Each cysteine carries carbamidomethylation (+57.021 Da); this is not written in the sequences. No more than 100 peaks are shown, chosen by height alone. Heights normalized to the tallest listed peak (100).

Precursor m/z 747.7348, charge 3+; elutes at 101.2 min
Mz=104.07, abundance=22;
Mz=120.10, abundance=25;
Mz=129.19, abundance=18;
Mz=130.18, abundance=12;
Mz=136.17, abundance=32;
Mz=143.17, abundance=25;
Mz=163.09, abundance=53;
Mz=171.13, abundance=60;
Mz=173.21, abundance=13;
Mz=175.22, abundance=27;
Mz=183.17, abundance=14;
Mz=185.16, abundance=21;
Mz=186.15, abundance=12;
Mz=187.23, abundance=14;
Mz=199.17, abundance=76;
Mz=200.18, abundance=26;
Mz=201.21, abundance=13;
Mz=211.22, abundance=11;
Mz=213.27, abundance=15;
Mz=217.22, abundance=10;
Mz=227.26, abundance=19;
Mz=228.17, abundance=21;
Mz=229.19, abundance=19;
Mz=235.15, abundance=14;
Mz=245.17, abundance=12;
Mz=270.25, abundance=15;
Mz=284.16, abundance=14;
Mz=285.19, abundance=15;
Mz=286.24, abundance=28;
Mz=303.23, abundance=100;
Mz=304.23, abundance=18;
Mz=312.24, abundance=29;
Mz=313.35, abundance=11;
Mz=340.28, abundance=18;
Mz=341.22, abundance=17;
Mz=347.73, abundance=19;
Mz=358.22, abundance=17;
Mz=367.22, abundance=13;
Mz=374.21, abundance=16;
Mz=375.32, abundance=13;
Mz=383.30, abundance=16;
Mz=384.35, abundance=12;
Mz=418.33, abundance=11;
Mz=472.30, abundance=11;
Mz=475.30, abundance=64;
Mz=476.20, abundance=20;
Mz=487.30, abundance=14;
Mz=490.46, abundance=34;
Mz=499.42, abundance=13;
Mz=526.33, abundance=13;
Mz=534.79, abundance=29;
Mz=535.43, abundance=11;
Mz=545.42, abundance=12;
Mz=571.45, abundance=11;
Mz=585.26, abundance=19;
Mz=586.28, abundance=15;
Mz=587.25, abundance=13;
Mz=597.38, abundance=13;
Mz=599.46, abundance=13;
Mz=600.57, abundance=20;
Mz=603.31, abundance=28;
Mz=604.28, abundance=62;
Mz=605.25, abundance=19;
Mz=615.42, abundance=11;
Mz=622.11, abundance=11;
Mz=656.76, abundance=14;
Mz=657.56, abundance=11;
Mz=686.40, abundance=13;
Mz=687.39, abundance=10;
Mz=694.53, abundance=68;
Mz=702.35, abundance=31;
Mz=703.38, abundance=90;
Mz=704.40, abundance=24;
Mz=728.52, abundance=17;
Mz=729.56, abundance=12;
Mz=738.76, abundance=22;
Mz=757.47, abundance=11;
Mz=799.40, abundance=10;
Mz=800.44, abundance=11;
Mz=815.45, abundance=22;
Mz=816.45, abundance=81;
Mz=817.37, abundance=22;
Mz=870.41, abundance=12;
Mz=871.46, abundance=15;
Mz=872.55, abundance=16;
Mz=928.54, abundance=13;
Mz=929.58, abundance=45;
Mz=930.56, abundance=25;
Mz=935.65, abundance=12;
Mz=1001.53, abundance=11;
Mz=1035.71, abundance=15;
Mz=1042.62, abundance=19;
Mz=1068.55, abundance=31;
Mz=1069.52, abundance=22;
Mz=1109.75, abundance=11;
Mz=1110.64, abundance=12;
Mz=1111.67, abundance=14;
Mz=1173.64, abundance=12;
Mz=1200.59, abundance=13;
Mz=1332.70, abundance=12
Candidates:
#1 VVIATDEPTAAMLLLVQ[Deamidated]GDQR	95%
Mods: deamidation on Q17
Molecular formula: C97H165N25O33S
Calculated monoisotopic mass: 2240.1722 Da
Explained intensity: 46%
Backbone bonds with an ion: 16 of 20
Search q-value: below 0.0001
Taxon: Salmonella phage
Precursor neutral mass: 2240.183 Da
Residues the ladder does not order: T5-D6, P8-A10
Fragment annotation: 104.07 (immonium M); 171.13 (a2); 175.22 (y1); 199.17 (b2); 285.19 (y2-H2O); 303.23 (y2); 312.24 (b3); 383.30 (b4); 418.33 (y3); 475.30 (y4); 476.20 (y4 isotope); 490.46 (b10-H2O(2+)); 499.42 (b10(2+)); 534.79 (b11(2+)); 599.46 (b6); 600.57 (b12(2+)); 604.28 (y5); 605.25 (y5 isotope); 703.38 (y6); 704.40 (y6 isotope); 757.47 (y14(2+)); 799.40 (y7-NH3); 816.45 (y7); 817.37 (y7 isotope); 929.58 (y8); 930.56 (y8 isotope); 1042.62 (y9); 1068.55 (b11); 1069.52 (b11 isotope); 1173.64 (y10)

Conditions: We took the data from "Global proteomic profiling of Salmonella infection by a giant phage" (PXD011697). The sample material stems from Salmonella phage SPN3US. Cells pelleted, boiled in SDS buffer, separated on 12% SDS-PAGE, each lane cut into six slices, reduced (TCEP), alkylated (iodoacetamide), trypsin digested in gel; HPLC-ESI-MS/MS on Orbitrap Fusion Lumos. Recorded for this sample: material: cells; medium: M9CA medium with glucose. Enzymatic digestion was performed using trypsin. Instrument | Orbitrap Fusion Lumos. Fragments were measured at unit resolution, so match them within 0.5 m/z.